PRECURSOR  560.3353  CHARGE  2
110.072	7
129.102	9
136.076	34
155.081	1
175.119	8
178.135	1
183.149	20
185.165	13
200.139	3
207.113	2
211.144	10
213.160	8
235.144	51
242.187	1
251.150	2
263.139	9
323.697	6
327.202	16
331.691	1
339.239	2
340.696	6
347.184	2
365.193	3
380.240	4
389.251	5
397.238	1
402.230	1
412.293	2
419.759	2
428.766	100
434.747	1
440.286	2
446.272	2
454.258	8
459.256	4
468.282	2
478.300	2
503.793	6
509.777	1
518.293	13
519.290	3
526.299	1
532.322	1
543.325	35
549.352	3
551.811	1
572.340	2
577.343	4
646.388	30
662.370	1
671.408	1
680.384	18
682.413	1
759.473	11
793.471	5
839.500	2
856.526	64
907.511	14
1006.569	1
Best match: IVNIHPGITR (confidence 99%)
Modifications: none
Formula: C50H86N16O13
Precursor mass error: +0.0 ppm
Cleavages seen: 8 of 9
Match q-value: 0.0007
From protein: phosphoribosylglycinamide formyltransferase 1 (C7S16_0600, A0AAW9CXY1)
Residues: 166-175
Organism: Burkholderia thailandensis
Precursor neutral mass: 1118.656 Da
Stretches of unproven order: I8-T9
Interpreted peaks:
543.325	y5+
680.384	y6+
327.202	b3+
907.511	y8+
185.165	a2+
454.258	y8++
175.119	y1+
213.160	b2+
110.072	imm H
503.793	y9++
340.696	y6++
389.251	y3+
793.471	y7+
577.343	b5+
549.352	a5+
365.193	int NIH
412.293	a4+
440.286	b4+
446.272	y4+
331.691	y6-H2O++
397.238	y7++
526.299	y5-NH3+
662.370	y6-H2O+

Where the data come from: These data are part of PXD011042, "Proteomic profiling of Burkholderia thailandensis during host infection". The study's record names Homo sapiens and Burkholderia thailandensis. Sample details: extract: total lysate (input); fraction: gel band 9. The peptides result from digestion with trypsin. Instrument of acquisition: Q Exactive.